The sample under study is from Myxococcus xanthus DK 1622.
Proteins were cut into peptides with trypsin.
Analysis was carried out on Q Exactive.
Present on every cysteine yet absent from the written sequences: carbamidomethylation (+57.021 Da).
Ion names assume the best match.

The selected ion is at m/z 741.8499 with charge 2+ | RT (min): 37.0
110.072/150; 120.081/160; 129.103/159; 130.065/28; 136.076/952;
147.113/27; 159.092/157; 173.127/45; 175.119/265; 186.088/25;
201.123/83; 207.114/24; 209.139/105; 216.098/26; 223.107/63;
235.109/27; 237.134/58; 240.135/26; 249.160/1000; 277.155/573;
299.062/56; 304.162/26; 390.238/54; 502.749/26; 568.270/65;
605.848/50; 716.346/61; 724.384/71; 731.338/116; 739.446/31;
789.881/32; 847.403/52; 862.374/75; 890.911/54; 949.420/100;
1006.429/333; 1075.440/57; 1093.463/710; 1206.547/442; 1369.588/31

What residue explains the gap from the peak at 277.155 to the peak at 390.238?
A residue mass of 113.084, that of leucine or isoleucine (L/I), matches the observed gap of 113.083.

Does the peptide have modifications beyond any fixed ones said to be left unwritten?
No, there is none to report.

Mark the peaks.
136.076  immonium Y
173.127  int LS-CO
175.119  y_1
201.123  int LS
249.160  a_2
277.155  b_2
304.162  y_2
390.238  b_3
568.270  y_4
731.338  y_5
862.374  y_6
1006.429  y_8
1093.463  y_9
1206.547  y_10

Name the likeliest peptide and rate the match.
LYLSGSMYTYER
Confidence: confident
Other possibilities: nothing close

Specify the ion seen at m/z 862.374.
The identity of the m/z 862.374 peak is y_6: the last 6 residues (MYTYER), charge 1+.

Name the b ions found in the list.
b2 and b3.